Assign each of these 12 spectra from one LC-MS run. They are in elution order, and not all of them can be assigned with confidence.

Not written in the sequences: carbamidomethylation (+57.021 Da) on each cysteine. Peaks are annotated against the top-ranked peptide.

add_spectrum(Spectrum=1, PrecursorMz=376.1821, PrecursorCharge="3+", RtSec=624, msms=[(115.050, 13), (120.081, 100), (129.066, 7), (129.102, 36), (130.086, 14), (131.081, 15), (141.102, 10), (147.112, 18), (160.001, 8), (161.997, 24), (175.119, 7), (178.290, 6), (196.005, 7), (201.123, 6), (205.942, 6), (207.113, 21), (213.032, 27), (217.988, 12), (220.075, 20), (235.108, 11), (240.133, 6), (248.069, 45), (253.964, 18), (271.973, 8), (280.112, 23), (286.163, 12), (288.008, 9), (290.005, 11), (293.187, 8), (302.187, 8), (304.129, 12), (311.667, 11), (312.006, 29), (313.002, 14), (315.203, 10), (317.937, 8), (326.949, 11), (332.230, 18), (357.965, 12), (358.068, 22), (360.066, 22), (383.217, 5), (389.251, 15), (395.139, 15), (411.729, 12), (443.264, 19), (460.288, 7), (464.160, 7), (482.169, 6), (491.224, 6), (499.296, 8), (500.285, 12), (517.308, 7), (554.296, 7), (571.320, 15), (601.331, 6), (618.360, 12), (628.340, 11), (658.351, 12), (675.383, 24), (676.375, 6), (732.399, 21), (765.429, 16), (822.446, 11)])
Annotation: 120.081: Imm-F | 248.069: b2 | 129.102: y1-H2O | 732.399: y5 | 220.075: a2 | 147.112: y1 | 389.251: y2 | 395.139: b3 | 130.086: y1-NH3 | 500.285: y3-NH3 | 628.340: y4-NH3 | 499.296: y3-H2O | 464.160: b4-H2O | 517.308: y3 | 491.224: int. FSQQ | 482.169: b4
Sequences that fit:
#1 SCFSQQK(+114.04)K - 0.99
Precursor error: +0.7 ppm; Protein's organism: Mus musculus

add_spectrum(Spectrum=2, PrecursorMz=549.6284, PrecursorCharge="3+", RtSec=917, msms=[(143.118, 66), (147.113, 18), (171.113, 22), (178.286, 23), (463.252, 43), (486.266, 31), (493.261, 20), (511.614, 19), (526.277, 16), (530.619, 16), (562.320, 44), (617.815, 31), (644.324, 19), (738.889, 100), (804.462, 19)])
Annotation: 738.889: y12++ | 143.118: a2 | 562.320: y5 | 463.252: y4 | 171.113: b2 | 644.324: b6 | 804.462: y6 | 147.113: y1
Sequences that fit:
#1 AVKDTEAQK(+114.04)VSTQK - 0.85
#2 another sequence or form - 0.15
Precursor error: -0.1 ppm; Protein's organism: Mus musculus

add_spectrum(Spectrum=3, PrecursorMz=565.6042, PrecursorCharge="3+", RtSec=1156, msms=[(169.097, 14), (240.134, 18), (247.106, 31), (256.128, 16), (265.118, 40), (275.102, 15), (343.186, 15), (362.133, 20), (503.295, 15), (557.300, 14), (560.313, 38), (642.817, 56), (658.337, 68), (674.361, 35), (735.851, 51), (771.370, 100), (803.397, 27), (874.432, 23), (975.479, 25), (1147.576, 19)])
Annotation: 658.337: y13++ | 265.118: a2 | 560.313: y5 | 674.361: y6 | 803.397: y7 | 975.479: y9 | 874.432: y8 | 362.133: b3-H2O | 1147.576: y11 | 240.134: int. PAA | 256.128: int. SPA | 275.102: b2-H2O | 503.295: y4 | 169.097: int. PA
Sequences that fit:
#1 EYSPAATTAENGGGK(+114.04)K - 0.98
Precursor error: +0.0 ppm; Protein's organism: Mus musculus

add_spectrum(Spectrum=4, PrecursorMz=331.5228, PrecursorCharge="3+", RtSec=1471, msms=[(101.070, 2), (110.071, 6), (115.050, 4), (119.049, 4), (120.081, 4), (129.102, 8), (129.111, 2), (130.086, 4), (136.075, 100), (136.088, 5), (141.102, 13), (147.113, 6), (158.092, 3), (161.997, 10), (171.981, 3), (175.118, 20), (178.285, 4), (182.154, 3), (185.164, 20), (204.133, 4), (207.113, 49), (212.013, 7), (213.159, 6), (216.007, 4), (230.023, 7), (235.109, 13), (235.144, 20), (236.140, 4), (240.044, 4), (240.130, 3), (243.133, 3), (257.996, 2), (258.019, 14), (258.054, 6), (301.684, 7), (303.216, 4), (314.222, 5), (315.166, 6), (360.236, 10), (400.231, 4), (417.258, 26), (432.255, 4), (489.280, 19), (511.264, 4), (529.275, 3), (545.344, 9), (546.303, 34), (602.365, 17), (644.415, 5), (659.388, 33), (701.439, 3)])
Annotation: 136.075: Imm-Y | 207.113: a2 | 546.303: y3 | 659.388: y4 | 417.258: y2 | 175.118: y1 | 185.164: int. VL-CO | 235.109: b2 | 213.159: int. VL | 400.231: y2-NH3 | 243.133: int. LE | 529.275: y3-NH3 | 158.092: y1-NH3
Sequences that fit:
#1 AYVLEK(+114.04)R - 0.98
Precursor error: +1.5 ppm; Protein's organism: Mus musculus

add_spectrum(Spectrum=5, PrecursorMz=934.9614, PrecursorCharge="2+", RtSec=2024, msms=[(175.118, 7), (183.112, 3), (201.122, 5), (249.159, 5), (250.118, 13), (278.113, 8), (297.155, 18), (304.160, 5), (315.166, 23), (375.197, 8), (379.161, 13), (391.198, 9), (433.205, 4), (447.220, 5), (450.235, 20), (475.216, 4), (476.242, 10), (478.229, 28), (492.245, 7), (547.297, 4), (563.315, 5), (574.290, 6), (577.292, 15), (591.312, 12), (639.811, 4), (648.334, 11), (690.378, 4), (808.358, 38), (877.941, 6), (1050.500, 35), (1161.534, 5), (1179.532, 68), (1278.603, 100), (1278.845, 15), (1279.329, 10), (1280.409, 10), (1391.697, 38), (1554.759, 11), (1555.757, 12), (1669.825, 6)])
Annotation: 1278.603: y10 | 1179.532: y9 | 1391.697: y11 | 808.358: y7 | 1050.500: y8 | 478.229: b4 | 315.166: b3 | 450.235: a4 | 297.155: b3-H2O | 577.292: y5 | 379.161: int. TNY | 250.118: int. NY-CO | 1555.757: y12 13C | 591.312: b5 | 648.334: y6 | 1554.759: y12 | 476.242: y4 | 391.198: int. NYI | 278.113: int. NY | 375.197: y3 | 175.118: y1 | 492.245: int. TNYI | 574.290: b5-NH3 | 201.122: b2 | 563.315: a5 | 1161.534: y9-H2O | 304.160: y2 | 639.811: y10++ | 690.378: b6 | 183.112: b2-H2O
Sequences that fit:
#1 VTNYIVEK(+114.04)CATTAER - 0.99
Precursor error: -0.8 ppm; Protein's organism: Mus musculus

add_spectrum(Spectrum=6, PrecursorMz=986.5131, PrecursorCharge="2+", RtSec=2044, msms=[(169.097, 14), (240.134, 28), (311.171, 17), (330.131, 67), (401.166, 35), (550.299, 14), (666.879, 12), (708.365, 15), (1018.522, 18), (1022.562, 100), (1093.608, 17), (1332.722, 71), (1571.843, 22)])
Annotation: 1022.562: y9 | 1332.722: y13 | 330.131: b3 | 401.166: b4 | 240.134: int. AAP | 1571.843: y16 | 1093.608: y10 | 311.171: int. AAPA | 708.365: int. PPAEK(+114.04)A | 169.097: int. AP | 666.879: y13++
Sequences that fit:
#1 (+42.01)-SEAAPAAPAAAPPAEK(+114.04)APAK - 0.60
#2 (+42.01)-SEAAPAAPAAAPPAEKAPAK(+114.04) - 0.30
Protein's organism: Mus musculus

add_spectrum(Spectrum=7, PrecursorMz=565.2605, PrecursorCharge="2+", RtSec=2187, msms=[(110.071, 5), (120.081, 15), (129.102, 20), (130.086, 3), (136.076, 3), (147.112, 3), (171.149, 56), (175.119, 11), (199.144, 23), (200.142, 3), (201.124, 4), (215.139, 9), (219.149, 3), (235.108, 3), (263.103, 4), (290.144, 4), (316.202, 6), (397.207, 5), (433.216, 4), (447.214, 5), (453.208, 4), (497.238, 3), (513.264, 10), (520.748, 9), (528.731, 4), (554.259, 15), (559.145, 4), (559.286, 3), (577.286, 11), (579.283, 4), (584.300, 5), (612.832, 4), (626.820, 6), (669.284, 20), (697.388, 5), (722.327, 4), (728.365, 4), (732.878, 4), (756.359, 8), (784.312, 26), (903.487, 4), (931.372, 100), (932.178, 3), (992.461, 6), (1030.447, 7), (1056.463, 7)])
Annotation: 931.372: y7 | 171.149: a2 | 784.312: y6 | 199.144: b2 | 669.284: y5 | 120.081: Imm-F | 554.259: y4 | 175.119: y1 | 1030.447: y8 | 263.103: int. FD | 290.144: y2 | 453.208: y3 | 136.076: Imm-Y | 235.108: int. FD-CO
Sequences that fit:
#1 VVFDDTYDR - 0.99
Precursor error: -2.0 ppm; Protein's organism: Mus musculus

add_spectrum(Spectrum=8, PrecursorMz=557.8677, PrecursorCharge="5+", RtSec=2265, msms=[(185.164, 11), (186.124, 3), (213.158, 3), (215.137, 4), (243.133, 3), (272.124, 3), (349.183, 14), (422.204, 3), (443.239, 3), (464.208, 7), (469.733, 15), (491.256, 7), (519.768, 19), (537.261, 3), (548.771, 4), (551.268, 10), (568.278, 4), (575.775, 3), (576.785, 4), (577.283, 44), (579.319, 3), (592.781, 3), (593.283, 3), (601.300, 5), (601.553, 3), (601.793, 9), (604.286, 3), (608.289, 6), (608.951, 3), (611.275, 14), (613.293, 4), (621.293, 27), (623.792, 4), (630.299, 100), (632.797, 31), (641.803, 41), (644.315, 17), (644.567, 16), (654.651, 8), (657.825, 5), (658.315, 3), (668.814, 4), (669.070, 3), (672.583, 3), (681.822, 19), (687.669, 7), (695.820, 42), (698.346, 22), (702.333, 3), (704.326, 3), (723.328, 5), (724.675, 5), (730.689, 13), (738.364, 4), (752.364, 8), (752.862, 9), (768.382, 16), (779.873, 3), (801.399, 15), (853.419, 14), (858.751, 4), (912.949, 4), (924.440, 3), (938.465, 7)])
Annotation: 630.299: b11++ | 577.283: y9++ | 695.820: b12++ | 641.803: y10++ | 632.797: y10-H2O++ | 621.293: b11-H2O++ | 698.346: y11++ | 519.768: y8++ | 469.733: b8++ | 801.399: b7 | 611.275: y5 | 853.419: y6 | 349.183: y3 | 551.268: b9++ | 752.862: b13++ 13C | 601.793: b10++ | 752.364: b13++ | 464.208: y4 | 491.256: y7++ | 938.465: b8 | 568.278: y9-H2O++ | 215.137: int. LE-CO | 924.440: y15++ | 593.283: b10-NH3++ | 186.124: int. GK | 702.333: b6 | 592.781: b10-H2O++ | 243.133: int. LE | 443.239: b4
Sequences that fit:
#1 RGQTCVVHYTGMLEDGKK(+114.04)FDSSR - 0.90
#2 RGQTCVVHYTGMLEDGK(+114.04)KFDSSR - 0.05
Precursor error: -1.8 ppm; Protein's organism: Mus musculus

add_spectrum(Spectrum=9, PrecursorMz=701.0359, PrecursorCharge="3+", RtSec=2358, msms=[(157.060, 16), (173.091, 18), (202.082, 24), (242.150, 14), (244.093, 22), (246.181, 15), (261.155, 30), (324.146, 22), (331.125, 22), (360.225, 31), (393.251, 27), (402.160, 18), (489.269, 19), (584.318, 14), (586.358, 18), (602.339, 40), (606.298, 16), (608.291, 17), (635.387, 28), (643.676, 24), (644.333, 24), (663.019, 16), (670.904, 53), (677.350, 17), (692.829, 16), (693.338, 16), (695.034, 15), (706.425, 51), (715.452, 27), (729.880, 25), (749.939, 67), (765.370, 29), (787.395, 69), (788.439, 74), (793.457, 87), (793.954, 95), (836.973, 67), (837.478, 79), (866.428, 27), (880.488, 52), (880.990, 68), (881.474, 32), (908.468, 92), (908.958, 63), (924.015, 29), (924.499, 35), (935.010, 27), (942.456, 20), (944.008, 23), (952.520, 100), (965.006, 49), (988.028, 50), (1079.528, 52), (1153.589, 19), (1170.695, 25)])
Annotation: 908.468: y16++ | 788.439: y8 | 787.395: y15++ | 965.006: y17++ | 360.225: y4 | 261.155: y3 | 729.880: y14++ | 643.676: y17+++ | 489.269: y5 | 173.091: b2 | 695.034: parent-H2O+++
Sequences that fit:
#1 ATLK(+114.04)DDRGQDVSVLEVGGK - 0.90
Precursor error: +2.3 ppm; Protein's organism: Mus musculus

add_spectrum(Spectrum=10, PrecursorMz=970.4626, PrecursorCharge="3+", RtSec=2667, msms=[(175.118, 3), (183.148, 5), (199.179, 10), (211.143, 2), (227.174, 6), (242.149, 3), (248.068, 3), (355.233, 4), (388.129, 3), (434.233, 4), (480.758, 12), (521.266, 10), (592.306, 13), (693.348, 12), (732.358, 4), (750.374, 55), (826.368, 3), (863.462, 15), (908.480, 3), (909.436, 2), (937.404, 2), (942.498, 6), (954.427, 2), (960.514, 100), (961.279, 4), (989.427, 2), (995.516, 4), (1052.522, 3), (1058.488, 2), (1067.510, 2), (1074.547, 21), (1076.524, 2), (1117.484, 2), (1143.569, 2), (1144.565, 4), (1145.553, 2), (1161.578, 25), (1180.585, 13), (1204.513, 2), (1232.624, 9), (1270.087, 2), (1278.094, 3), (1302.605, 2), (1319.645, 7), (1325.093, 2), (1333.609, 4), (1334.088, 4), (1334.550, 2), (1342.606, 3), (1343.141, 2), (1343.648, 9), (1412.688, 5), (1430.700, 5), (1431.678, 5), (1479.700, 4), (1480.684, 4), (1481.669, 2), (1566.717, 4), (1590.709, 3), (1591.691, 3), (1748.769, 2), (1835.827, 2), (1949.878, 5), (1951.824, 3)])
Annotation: 960.514: y10 | 750.374: y8 | 1161.578: y12 | 1074.547: y11 | 863.462: y9 | 1180.585: b11 | 592.306: y6 | 480.758: y10++ | 693.348: y7 | 521.266: y5 | 199.179: a2 | 1343.648: b12 | 1232.624: y13 | 1319.645: y14 | 942.498: y10-H2O | 227.174: b2 | 1949.878: b18 | 1430.700: b13 | 183.148: int. PL-CO | 1412.688: b13-H2O | 1333.609: y26-NH3++ | 355.233: b3 | 732.358: y8-H2O | 995.516: b9 | 1479.700: y15 | 1144.565: y12-NH3 | 1566.717: y16 | 434.233: y4 | 908.480: b8 | 242.149: int. LQ | 1278.094: y25++ | 1052.522: b10 | 175.118: y1 | 1590.709: b14 | 248.068: int. SC | 1143.569: y12-H2O | 211.143: int. PL | 1302.605: y14-NH3 | 1748.769: b16 | 1835.827: b17
Sequences that fit:
#1 ILQTDLSHSGQYSCSASNPLGTASSTAR - 0.99
Precursor error: +1.3 ppm; Protein's organism: Mus musculus

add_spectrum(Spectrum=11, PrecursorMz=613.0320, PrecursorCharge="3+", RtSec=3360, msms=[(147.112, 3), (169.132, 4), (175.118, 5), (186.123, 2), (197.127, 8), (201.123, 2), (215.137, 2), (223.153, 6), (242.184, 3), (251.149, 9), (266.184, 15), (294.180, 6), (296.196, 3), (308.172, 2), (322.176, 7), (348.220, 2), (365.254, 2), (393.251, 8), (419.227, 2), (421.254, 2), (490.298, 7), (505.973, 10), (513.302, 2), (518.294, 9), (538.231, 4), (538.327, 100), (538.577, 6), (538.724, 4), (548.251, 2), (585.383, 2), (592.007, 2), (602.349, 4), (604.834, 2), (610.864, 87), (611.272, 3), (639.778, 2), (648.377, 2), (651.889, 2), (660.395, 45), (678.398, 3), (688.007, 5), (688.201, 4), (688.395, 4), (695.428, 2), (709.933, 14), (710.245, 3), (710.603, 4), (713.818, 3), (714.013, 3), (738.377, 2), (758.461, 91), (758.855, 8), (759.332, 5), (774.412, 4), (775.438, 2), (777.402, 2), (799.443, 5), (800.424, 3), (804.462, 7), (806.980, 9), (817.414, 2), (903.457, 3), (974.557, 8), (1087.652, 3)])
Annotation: 538.327: y14+++ | 758.461: y13++ | 610.864: y10++ | 660.395: y11++ | 709.933: y12++ | 505.973: y13+++ | 806.980: y14++ | 518.294: b5 | 393.251: int. PPVV | 197.127: a2 | 490.298: a5 | 322.176: b3 | 294.180: a3 | 175.118: y1 | 602.349: y10-NH3++ | 688.395: b13-H2O++ | 678.398: y6-NH3 | 296.196: int. PVV | 695.428: y6 | 348.220: y6++ | 651.889: y11-NH3++ | 419.227: b4
Sequences that fit:
#1 (-17.03)-QLPPVVPVSK(+114.04)PGPLRR - 0.90
Precursor error: +0.4 ppm; Protein's organism: Mus musculus

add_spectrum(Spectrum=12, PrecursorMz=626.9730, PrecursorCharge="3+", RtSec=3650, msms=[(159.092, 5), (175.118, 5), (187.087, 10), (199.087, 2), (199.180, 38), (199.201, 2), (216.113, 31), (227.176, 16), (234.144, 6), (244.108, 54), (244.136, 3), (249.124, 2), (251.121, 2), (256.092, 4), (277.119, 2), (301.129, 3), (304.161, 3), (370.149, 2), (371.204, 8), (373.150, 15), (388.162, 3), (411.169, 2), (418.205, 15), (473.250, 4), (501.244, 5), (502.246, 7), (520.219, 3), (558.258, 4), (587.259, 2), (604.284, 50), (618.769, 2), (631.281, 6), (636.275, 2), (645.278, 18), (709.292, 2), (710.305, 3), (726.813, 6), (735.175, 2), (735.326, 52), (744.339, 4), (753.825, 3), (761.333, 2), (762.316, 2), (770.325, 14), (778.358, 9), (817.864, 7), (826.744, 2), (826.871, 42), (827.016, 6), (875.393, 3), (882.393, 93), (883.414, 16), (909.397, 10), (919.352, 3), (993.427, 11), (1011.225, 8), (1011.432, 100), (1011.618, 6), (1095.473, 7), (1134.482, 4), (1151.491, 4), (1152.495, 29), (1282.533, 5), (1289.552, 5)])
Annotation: 826.871: y13++ | 199.180: a2 | 1152.495: y9 | 645.278: y10++ | 227.176: b2 | 883.414: y14++ | 770.325: y12++ | 909.397: y7 | 778.358: y6 | 371.204: y3 | 817.864: y13-H2O++ | 502.246: y4 | 1095.473: y8 | 726.813: y11++ | 234.144: y2 | 631.281: y5 | 1289.552: y10 | 501.244: int. LSYH | 159.092: Imm-W | 1134.482: y9-H2O | 388.162: int. SYH | 636.275: y10-H2O++ | 370.149: int. SYH-H2O | 761.333: y6-NH3
Sequences that fit:
#1 LLLSYHGWMFEMHSK - 0.99
Precursor error: +0.8 ppm; Protein's organism: Mus musculus
Probable second peptide in the scan: GWEFMWNER [z=2] - 175.118: y1 | 244.108: b2 | 304.161: y2 | 373.150: b3 | 418.205: y3 | 520.219: b4 | 604.284: y4 | 735.326: y5 | 882.393: y6 | 1011.432: y7

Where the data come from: Derived from Mus musculus. Proteolytic enzyme: trypsin. Instrument: Orbitrap Fusion Lumos (fragmentation by HCD).